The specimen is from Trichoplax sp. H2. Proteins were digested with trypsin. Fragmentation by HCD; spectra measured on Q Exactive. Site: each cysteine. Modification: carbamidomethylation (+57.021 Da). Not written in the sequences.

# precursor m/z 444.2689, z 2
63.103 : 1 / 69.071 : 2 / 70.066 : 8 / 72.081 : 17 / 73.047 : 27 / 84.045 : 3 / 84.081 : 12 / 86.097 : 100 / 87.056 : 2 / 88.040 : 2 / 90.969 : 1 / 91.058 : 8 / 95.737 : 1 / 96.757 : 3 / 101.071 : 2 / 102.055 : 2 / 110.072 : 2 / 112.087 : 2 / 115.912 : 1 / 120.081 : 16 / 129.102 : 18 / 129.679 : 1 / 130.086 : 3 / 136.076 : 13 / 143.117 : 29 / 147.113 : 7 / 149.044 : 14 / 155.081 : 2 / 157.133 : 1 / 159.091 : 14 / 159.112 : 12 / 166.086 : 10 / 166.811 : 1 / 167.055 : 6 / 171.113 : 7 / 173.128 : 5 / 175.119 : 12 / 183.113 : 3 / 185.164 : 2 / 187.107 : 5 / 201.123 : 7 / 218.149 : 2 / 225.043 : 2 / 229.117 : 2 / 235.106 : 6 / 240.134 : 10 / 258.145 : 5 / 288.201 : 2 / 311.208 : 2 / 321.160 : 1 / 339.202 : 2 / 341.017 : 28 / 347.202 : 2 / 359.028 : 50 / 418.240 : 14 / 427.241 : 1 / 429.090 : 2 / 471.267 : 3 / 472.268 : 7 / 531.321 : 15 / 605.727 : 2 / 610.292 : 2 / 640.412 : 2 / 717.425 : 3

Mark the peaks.
175.119  y1 +R
347.202  y3 +TA
418.240  y4 +A
531.321  y5 +I
717.425  y7 +SV
171.113  b2 +GL
258.145  b3 +S
240.134  b3-H2O
339.202  b4-H2O
143.117  a2
72.081  immonium V
86.097  immonium L/I
112.087  immonium R-NH3

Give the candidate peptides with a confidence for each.
1. GLSVIATAR - 99%